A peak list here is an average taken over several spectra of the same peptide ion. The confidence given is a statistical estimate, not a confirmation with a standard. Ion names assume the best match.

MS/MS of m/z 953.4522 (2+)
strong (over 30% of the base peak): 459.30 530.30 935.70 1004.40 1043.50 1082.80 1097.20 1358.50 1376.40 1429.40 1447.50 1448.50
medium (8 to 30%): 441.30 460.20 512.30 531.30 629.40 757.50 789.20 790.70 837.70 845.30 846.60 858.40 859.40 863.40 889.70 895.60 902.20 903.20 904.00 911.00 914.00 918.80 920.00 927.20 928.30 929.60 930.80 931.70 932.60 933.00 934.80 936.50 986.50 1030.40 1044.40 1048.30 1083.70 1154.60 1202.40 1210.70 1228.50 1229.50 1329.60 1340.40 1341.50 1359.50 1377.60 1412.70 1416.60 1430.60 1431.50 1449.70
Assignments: 459.30 -> y5 | 460.20 -> y5 13C | 512.30 -> y6-H2O | 530.30 -> y6 | 531.30 -> y6 13C | 629.40 -> y7 | 757.50 -> y8 | 845.30 -> b8-H2O | 846.60 -> y18^2 | 858.40 -> y9 | 859.40 -> y9 13C | 863.40 -> b8 | 902.20 -> b9-H2O | 929.60 -> y10 | 986.50 -> y11 | 1030.40 -> b11-H2O | 1043.50 -> y12 | 1044.40 -> y12 13C | 1048.30 -> b11 | 1228.50 -> y14 | 1229.50 -> y14 13C | 1329.60 -> y15 | 1358.50 -> b14-H2O | 1376.40 -> b14 | 1377.60 -> b14 13C | 1416.60 -> y16 | 1447.50 -> b15 | 1448.50 -> b15 13C
Likeliest peptide: LTC(+57.02)DSTGQGGATQVAPAGSK
Assignment confidence: confident
Mods: carbamidomethylation on C3
Elemental formula: C76H128N24O31S
Theoretical neutral mass: 1904.8898 Da
Share of listed intensity explained: 55%
Bond coverage: 12 of 19
Order taken from the database: L1-T2, C3-D4, G7-Q8, P16-K20

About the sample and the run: The origin of the sample is Rattus norvegicus. Dissociation method: CID. Fragments were measured at unit resolution, so match them within 0.5 m/z.